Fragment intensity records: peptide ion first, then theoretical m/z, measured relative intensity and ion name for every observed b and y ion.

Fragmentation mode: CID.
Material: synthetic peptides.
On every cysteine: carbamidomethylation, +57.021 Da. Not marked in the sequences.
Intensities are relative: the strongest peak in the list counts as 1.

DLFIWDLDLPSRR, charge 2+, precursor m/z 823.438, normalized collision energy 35
331.220 : 0.065 <y2>
372.212 : 0.005 <y6++>
376.187 : 0.214 <b3>
418.252 : 0.011 <y3>
428.754 : 0.235 <y7++>
486.267 : 0.023 <y8++>
489.271 : 0.143 <b4>
515.305 : 0.068 <y4>
579.307 : 0.036 <y9++>
628.389 : 0.993 <y5>
635.849 : 0.044 <y10++>
675.350 : 0.110 <b5>
709.383 : 0.077 <y11++>
736.383 : 0.005 <b12++>
743.416 : 0.056 <y6>
765.925 : 1.000 <y12++>
790.377 : 0.113 <b6>
856.500 : 0.260 <y7>
903.461 : 0.107 <b7>
971.527 : 0.029 <y8>
1018.488 : 0.152 <b8>
1131.572 : 0.018 <b9>
1157.606 : 0.030 <y9>
1228.625 : 0.005 <b10>
1270.690 : 0.005 <y10>
1471.758 : 0.052 <b12>

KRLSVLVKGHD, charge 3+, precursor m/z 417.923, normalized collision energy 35
134.045 : 0.195 <y1>
136.055 : 0.050 <y2++>
143.105 : 0.010 <b2++>
164.566 : 0.007 <y3++>
228.614 : 0.071 <y4++>
243.163 : 0.043 <b4++>
271.104 : 0.140 <y2>
278.148 : 0.176 <y5++>
285.203 : 0.208 <b2>
292.698 : 0.140 <b5++>
328.125 : 0.293 <y3>
334.690 : 0.310 <y6++>
349.240 : 0.305 <b6++>
384.224 : 0.727 <y7++>
398.287 : 1.000 <b3>
456.220 : 0.524 <y4>
462.821 : 0.127 <b8++>
484.282 : 0.119 <y9++>
485.319 : 0.132 <b4>
491.332 : 0.174 <b9++>
555.289 : 0.583 <y5>
559.861 : 0.697 <b10++>
584.388 : 0.238 <b5>
668.373 : 0.132 <y6>
697.472 : 0.131 <b6>
767.441 : 0.011 <y7>
796.540 : 0.073 <b7>
854.473 : 0.004 <y8>
924.635 : 0.003 <b8>
981.657 : 0.002 <b9>
1123.658 : 0.001 <y10>

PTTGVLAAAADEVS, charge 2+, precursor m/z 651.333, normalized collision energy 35
199.108 : 0.004 <b2>
205.118 : 0.022 <y2>
300.155 : 0.020 <b3>
334.161 : 0.028 <y3>
357.177 : 0.012 <b4>
449.188 : 0.155 <y4>
456.245 : 0.170 <b5>
520.225 : 0.436 <y5>
569.329 : 0.210 <b6>
591.262 : 0.769 <y6>
640.366 : 0.314 <b7>
662.299 : 0.232 <y7>
711.404 : 1.000 <b8>
733.336 : 0.179 <y8>
782.441 : 0.704 <b9>
846.420 : 0.233 <y9>
853.478 : 0.400 <b10>
945.489 : 0.011 <y10>
968.505 : 0.111 <b11>
1002.510 : 0.040 <y11>
1097.547 : 0.545 <b12>
1103.558 : 0.003 <y12>
1196.616 : 0.016 <b13>
1204.606 : 0.001 <y13>

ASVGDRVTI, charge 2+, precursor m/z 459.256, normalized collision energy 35
132.102 : 0.030 <y1>
159.076 : 0.078 <b2>
233.150 : 0.245 <y2>
244.663 : 0.001 <y4++>
258.145 : 0.041 <b3>
315.166 : 0.056 <b4>
330.687 : 0.001 <y6++>
332.218 : 0.020 <y3>
343.185 : 0.005 <b7++>
380.222 : 1.000 <y7++>
393.709 : 0.279 <b8++>
423.738 : 0.098 <y8++>
430.193 : 0.022 <b5>
488.319 : 0.036 <y4>
586.294 : 0.047 <b6>
603.346 : 0.153 <y5>
660.367 : 0.798 <y6>
685.363 : 0.376 <b7>
759.436 : 0.259 <y7>
786.410 : 0.344 <b8>
846.468 : 0.017 <y8>

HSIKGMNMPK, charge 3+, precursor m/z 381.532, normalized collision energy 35
113.053 : 0.055 <b2++>
147.113 : 0.183 <y1>
188.107 : 0.003 <y3++>
225.098 : 0.324 <b2>
233.642 : 0.062 <b4++>
244.166 : 0.384 <y2>
245.128 : 0.071 <y4++>
262.153 : 0.057 <b5++>
310.648 : 0.084 <y5++>
327.673 : 0.077 <b6++>
338.182 : 0.340 <b3>
339.159 : 0.161 <y6++>
375.206 : 0.342 <y3>
403.207 : 0.401 <y7++>
450.215 : 0.535 <b8++>
459.749 : 0.309 <y8++>
466.277 : 0.256 <b4>
489.249 : 0.561 <y4>
498.741 : 0.826 <b9++>
503.265 : 1.000 <y9++>
523.299 : 0.093 <b5>
620.289 : 0.102 <y5>
654.339 : 0.035 <b6>
677.311 : 0.484 <y6>
768.382 : 0.018 <b7>
805.406 : 0.056 <y7>
899.423 : 0.064 <b8>

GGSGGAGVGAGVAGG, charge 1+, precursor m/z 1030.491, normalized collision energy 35
303.166 : 0.001 <y4>
316.125 : 0.002 <b5>
360.188 : 0.013 <y5>
387.162 : 0.011 <b6>
431.225 : 0.014 <y6>
444.184 : 0.016 <b7>
488.246 : 0.481 <y7>
543.252 : 0.105 <b8>
587.315 : 0.129 <y8>
600.274 : 0.059 <b9>
644.336 : 0.309 <y9>
671.311 : 0.190 <b10>
715.373 : 0.102 <y10>
728.332 : 0.125 <b11>
772.395 : 0.088 <y11>
827.401 : 0.808 <b12>
829.416 : 0.169 <y12>
898.438 : 1.000 <b13>
916.448 : 0.113 <y13>
955.459 : 0.334 <b14>
973.470 : 0.012 <y14>

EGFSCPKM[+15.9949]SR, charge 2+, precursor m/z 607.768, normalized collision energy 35
175.119 : 0.027 <y1>
187.071 : 0.018 <b2>
262.151 : 0.092 <y2>
317.671 : 0.031 <y5++>
334.140 : 0.052 <b3>
397.686 : 0.158 <y6++>
409.186 : 0.201 <y3>
421.172 : 0.063 <b4>
441.202 : 0.310 <y7++>
477.196 : 0.014 <b8++>
514.736 : 0.284 <y8++>
520.712 : 0.034 <b9++>
537.281 : 0.062 <y4>
543.247 : 0.876 <y9++>
581.202 : 0.151 <b5>
634.334 : 1.000 <y5>
678.255 : 0.007 <b6>
794.365 : 0.274 <y6>
806.350 : 0.032 <b7>
881.397 : 0.240 <y7>
953.386 : 0.037 <b8>
1028.465 : 0.017 <y8>
1040.418 : 0.042 <b9>
1085.487 : 0.007 <y9>

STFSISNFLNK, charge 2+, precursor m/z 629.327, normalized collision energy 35
189.087 : 0.015 <b2>
261.156 : 0.128 <y2>
318.179 : 0.096 <y5++>
336.155 : 0.022 <b3>
374.240 : 0.082 <y3>
418.237 : 0.007 <y7++>
423.187 : 0.067 <b4>
521.308 : 0.101 <y4>
535.287 : 0.522 <y9++>
536.271 : 0.121 <b5>
585.811 : 0.016 <y10++>
623.304 : 0.001 <b6>
635.351 : 0.101 <y5>
722.383 : 1.000 <y6>
737.346 : 0.023 <b7>
835.467 : 0.223 <y7>
884.415 : 0.047 <b8>
922.499 : 0.306 <y8>
997.499 : 0.089 <b9>
1069.568 : 0.178 <y9>
1111.542 : 0.076 <b10>
1170.615 : 0.001 <y10>

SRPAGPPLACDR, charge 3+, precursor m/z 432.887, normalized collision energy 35
171.100 : 0.008 <b3++>
175.119 : 0.097 <y1>
206.619 : 0.001 <b4++>
235.130 : 0.020 <b5++>
244.140 : 0.027 <b2>
261.110 : 0.105 <y4++>
283.656 : 0.935 <b6++>
290.146 : 0.024 <y2>
332.182 : 0.649 <b7++>
341.193 : 0.067 <b3>
366.179 : 0.217 <y6++>
388.724 : 1.000 <b8++>
412.230 : 0.057 <b4>
414.705 : 0.612 <y7++>
424.243 : 0.680 <b9++>
443.216 : 0.017 <y8++>
450.177 : 0.310 <y3>
469.252 : 0.567 <b5>
504.258 : 0.039 <b10++>
521.214 : 0.627 <y4>
527.261 : 0.164 <y10++>
561.772 : 0.045 <b11++>
566.305 : 0.125 <b6>
605.311 : 0.037 <y11++>
634.298 : 0.206 <y5>
663.357 : 0.006 <b7>
731.350 : 0.734 <y6>
776.441 : 0.036 <b8>
828.403 : 0.002 <y7>
847.478 : 0.005 <b9>
885.425 : 0.001 <y8>

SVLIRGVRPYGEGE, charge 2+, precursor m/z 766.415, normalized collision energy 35
300.192 : 0.089 <b3>
334.124 : 0.003 <y3>
363.237 : 0.002 <b7++>
391.146 : 0.028 <y4>
404.185 : 0.002 <y7++>
413.276 : 0.027 <b4>
441.288 : 0.074 <b8++>
482.230 : 0.010 <y9++>
489.814 : 0.018 <b9++>
554.209 : 0.033 <y5>
560.281 : 0.035 <y10++>
569.377 : 0.181 <b5>
571.346 : 0.050 <b10++>
599.856 : 0.077 <b11++>
616.823 : 0.071 <y11++>
626.398 : 0.046 <b6>
651.262 : 0.610 <y6>
664.378 : 1.000 <b12++>
673.365 : 0.103 <y12++>
692.888 : 0.181 <b13++>
725.467 : 0.124 <b7>
807.363 : 0.158 <y7>
881.568 : 0.203 <b8>
906.432 : 0.083 <y8>
963.453 : 0.655 <y9>
978.621 : 0.004 <b9>
1119.554 : 0.012 <y10>
1141.684 : 0.010 <b10>
1198.705 : 0.018 <b11>
1232.638 : 0.005 <y11>
1327.748 : 0.001 <b12>
1345.722 : 0.002 <y12>
1384.770 : 0.002 <b13>